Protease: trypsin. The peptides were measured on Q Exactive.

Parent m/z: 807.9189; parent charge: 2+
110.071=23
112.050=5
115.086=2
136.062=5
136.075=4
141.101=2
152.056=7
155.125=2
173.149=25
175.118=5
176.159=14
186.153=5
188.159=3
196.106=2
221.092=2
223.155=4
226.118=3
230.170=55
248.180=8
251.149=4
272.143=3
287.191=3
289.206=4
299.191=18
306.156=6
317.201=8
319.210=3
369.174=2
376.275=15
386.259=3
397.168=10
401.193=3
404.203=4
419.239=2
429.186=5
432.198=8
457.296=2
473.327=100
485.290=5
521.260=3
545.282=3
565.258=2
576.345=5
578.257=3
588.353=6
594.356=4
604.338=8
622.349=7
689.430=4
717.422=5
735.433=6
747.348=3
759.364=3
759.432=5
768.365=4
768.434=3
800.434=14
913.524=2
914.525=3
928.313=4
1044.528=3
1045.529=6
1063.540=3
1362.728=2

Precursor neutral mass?
1613.823 Da, calculated as (m/z − 1.00728) × 2.

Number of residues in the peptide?
It has 10 residues.

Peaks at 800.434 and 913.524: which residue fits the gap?
A gap of 113.090 fits leucine or isoleucine (L/I), residue mass 113.084.

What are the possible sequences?
[+229.1629]-S[+79.9663]PAHLPDDPK[+229.1629], 0.99

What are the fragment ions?
immonium H: 110.071
intact tag: 230.170
internal-PAH: 306.156
a1: 369.174
y1: 376.275
b1: 397.168
internal-PAHL: 419.239
y2: 473.327
b3: 565.258
y3: 588.353
b4-H3PO4: 604.338
b5-H3PO4: 717.422
y5: 800.434
y6: 913.524
b8-H3PO4: 1044.528

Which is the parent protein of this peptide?
La-related protein 4B (LARP4B, Q92615), residues 601 to 610.

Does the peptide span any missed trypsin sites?
Count: 0.

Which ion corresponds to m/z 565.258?
It is b3 at m/z 565.258: the first 3 residues (SPA), charge 1+.

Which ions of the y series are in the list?
y1, y2, y3, y5 and y6.